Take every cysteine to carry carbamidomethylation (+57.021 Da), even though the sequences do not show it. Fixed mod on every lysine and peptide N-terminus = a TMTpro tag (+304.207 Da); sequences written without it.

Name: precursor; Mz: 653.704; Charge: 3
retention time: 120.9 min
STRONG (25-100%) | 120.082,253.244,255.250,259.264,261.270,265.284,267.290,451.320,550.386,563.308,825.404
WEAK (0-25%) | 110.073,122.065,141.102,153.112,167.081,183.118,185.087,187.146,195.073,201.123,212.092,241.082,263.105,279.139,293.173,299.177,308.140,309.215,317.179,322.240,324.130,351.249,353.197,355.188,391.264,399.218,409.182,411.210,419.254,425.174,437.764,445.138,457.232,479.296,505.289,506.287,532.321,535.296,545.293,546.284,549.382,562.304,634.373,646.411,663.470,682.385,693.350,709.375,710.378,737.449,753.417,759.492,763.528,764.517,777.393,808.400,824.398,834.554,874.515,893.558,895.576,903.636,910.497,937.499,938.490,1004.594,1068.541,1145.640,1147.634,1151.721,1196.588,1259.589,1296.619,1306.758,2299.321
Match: NSGFDLQETLVK (99%)
Modified residues: only the fixed ones; Chemical formula: C75[13C]14H145N17[15N]4O27; Monoisotopic mass: 1958.0970 Da; Matched intensity: 33%; Peptide ends: one end was not made by the enzyme; Residues the ladder does not order: none
Fragment ions:
| m/z | ion |
|---|---|
| 120.082 | imm(F) |
| 391.264 | a1 |
| 419.254 | b1 |
| 451.320 | y1 |
| 506.287 | b2 |
| 545.293 | b3-H2O |
| 546.284 | b3-NH3 |
| 550.386 | y2 |
| 563.308 | b3 |
| 663.470 | y3 |
| 682.385 | a4 |
| 693.350 | b4-NH3 |
| 710.378 | b4 |
| 764.517 | y4 |
| 825.404 | b5 |
| 893.558 | y5 |
| 910.497 | a6 |
| 938.490 | b6 |
| 1004.594 | y6-NH3 |

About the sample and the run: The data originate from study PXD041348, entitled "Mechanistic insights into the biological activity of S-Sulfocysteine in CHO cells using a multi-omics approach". Sample from Cricetulus griseus. Digested with trypsin. Which instrument? timsTOF Pro.